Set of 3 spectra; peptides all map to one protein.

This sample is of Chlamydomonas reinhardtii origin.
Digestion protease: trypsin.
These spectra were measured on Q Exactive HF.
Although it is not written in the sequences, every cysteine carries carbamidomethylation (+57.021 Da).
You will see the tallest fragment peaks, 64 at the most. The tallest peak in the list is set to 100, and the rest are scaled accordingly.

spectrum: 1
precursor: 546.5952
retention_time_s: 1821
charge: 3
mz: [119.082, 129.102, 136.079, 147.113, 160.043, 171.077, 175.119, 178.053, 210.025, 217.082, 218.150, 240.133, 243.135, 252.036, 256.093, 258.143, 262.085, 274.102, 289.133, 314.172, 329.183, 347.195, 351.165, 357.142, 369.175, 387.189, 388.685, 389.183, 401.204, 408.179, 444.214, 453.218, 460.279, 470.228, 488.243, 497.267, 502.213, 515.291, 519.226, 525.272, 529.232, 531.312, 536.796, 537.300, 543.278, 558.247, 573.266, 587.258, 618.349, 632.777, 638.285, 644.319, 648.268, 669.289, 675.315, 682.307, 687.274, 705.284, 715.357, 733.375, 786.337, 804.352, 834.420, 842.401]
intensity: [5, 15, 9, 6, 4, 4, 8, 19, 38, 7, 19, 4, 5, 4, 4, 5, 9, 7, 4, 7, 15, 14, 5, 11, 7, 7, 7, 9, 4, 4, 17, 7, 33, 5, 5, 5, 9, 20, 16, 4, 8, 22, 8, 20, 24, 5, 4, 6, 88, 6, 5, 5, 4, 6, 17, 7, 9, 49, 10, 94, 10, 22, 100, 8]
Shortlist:
* TCKEEGVTDSALEAK [0.99]
Assigned peaks: 129.102 (y(1)-H2O), 147.113 (y(1)), 217.082 (internal TD), 218.150 (y(2)), 240.133 (internal KE-H2O), 243.135 (internal LE), 256.093 (internal DSA-H2O), 258.143 (internal KE), 262.085 (b(2)), 274.102 (internal DSA), 289.133 (internal CK), 314.172 (internal ALE), 329.183 (y(3)-H2O), 347.195 (y(3)), 369.175 (internal KEE-H2O), 387.189 (internal KEE), 401.204 (internal SALE), 444.214 (internal KEEG), 460.279 (y(4)), 502.213 (b(9)-NH3++), 519.226 (b(4)), 531.312 (y(5)), 618.349 (y(6)), 648.268 (b(5)), 687.274 (b(6)-H2O), 705.284 (b(6)), 715.357 (y(7)-H2O), 733.375 (y(7)), 786.337 (b(7)-H2O), 804.352 (b(7)), 834.420 (y(8))

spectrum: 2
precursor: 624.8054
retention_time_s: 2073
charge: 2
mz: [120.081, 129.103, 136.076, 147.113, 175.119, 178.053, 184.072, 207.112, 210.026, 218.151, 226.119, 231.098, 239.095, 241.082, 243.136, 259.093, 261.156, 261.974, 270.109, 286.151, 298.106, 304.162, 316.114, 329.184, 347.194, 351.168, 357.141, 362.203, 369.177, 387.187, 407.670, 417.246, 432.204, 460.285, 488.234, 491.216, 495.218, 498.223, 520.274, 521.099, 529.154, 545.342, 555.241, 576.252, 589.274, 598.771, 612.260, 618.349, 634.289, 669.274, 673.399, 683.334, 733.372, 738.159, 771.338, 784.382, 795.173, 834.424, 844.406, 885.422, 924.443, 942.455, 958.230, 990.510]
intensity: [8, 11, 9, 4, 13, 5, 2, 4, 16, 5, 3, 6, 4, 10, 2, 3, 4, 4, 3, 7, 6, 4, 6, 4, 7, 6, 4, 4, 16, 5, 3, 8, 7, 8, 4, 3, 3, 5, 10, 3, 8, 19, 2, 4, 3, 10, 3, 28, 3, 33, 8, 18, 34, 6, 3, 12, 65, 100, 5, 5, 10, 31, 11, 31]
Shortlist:
* EEGVTDSALEAK [0.90]
Assigned peaks: 129.103 (y(1)-H2O), 147.113 (y(1)), 218.151 (y(2)), 231.098 (a(2)), 241.082 (b(2)-H2O), 259.093 (b(2)), 298.106 (b(3)-H2O), 316.114 (b(3)), 329.184 (y(3)-H2O), 347.194 (y(3)), 387.187 (internal EGVT), 460.285 (y(4)), 498.223 (b(5)-H2O), 618.349 (y(6)), 733.372 (y(7)), 834.424 (y(8)), 990.510 (y(10))

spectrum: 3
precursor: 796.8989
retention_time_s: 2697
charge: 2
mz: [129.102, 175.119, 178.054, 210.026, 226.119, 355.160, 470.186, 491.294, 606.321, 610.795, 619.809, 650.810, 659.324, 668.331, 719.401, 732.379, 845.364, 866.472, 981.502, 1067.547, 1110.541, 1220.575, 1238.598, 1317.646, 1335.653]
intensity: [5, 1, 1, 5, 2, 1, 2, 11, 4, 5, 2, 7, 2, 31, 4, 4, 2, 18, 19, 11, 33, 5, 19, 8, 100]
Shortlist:
* (ac)-SKPQEDFLDKTSR [0.99]
Assigned peaks: 175.119 (y(1)), 226.119 (internal PQ), 355.160 (b(6)-H2O++), 470.186 (internal PQED), 491.294 (y(4)), 606.321 (y(5)), 610.795 (y(10)-H2O++), 619.809 (y(10)++), 659.324 (y(11)-H2O++), 668.331 (y(11)++), 719.401 (y(6)), 732.379 (y(12)++), 866.472 (y(7)), 981.502 (y(8)), 1110.541 (y(9)), 1238.598 (y(10)), 1317.646 (y(11)-H2O), 1335.653 (y(11))

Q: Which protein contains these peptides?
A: Peroxisomal biogenesis factor 11 (CHLRE_12g540500v5, A0A2K3D6X8).

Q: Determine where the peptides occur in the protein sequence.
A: SKPQEDFLDKTSR (2-14), TCKEEGVTDSALEAK (162-176), EEGVTDSALEAK (165-176).

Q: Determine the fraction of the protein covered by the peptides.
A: Together they cover 28 out of 237 residues (12%).